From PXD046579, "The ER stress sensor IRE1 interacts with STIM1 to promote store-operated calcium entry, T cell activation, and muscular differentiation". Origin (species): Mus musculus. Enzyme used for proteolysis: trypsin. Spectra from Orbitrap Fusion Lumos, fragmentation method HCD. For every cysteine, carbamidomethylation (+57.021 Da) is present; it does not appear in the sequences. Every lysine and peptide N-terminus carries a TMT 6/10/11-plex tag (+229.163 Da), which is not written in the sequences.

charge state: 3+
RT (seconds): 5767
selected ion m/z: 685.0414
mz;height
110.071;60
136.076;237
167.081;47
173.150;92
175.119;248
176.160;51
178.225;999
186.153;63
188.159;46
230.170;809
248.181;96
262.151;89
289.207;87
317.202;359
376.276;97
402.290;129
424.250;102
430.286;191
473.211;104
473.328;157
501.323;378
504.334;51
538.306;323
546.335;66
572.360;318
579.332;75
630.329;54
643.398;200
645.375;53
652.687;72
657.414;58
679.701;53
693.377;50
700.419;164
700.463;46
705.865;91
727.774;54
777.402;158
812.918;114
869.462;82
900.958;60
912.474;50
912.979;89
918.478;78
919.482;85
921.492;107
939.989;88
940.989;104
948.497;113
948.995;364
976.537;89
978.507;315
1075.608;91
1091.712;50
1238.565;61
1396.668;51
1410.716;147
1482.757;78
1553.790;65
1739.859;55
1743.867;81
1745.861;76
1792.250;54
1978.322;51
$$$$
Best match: SLAAAGYDVEKNNSR
Assignment confidence: near certain, 99%
Theoretical neutral mass: 2052.1006 Da
Error: +0.9 ppm
Intensity explained: 52%
Bonds covered: 11 of 14
Organism: Mus musculus
Residues whose order the peaks leave open: Y7-D8, K11-N13
Ion assignments: 175.12 = y1; 262.15 = y2; 424.25 = y5^2; 976.54 = y6; 1075.61 = y7; 538.31 = y7^2; 1410.72 = y10; 705.87 = y10^2; 317.20 = b1; 430.29 = b2; 501.32 = b3; 572.36 = b4; 643.40 = b5; 700.42 = b6; 978.51 = b8; 473.21 = y4-NH3; 289.21 = a1; 402.29 = a2; 473.33 = a3; 136.08 = imm(Y); 230.17 = tag ion